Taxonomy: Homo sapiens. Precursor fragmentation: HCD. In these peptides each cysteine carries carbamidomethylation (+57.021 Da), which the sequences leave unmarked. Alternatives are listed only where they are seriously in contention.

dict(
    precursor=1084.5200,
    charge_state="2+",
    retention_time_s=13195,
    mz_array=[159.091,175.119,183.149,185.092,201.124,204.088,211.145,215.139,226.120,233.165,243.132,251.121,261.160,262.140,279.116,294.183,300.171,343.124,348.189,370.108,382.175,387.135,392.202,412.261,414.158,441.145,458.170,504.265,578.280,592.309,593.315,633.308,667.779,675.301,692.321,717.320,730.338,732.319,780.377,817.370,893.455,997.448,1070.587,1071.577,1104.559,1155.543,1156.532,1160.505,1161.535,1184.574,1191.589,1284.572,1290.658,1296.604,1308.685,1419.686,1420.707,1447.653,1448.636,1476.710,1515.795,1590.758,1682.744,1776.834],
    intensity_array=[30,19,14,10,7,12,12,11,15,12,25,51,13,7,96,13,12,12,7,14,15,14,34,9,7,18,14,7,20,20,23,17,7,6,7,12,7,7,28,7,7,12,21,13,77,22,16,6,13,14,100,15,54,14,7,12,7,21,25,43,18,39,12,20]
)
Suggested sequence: MFIWNGEVSPNLFEEIDK 99%
Mods: none
Formula: C100H146N22O30S
Matched intensity: 61%
Bonds covered: 14 of 17
Annotation: 262.140 y2, 504.265 y4, 633.308 y5, 780.377 y6, 893.455 y7, 1104.559 y9, 1191.589 y10, 1290.658 y11, 1419.686 y12, 1476.710 y13, 1590.758 y14, 1776.834 y15, 279.116 b2, 392.202 b3, 578.280 b4, 692.321 b5, 1161.535 b10, 675.301 b5-NH3, 732.319 b6-NH3, 251.121 a2, 185.092 internal SP, 215.139 internal EI-CO, 233.165 internal FI-CO, 243.132 internal EI, 261.160 internal FI, 300.171 internal IW, 730.338 internal PNLFEE, 159.091 imm(W)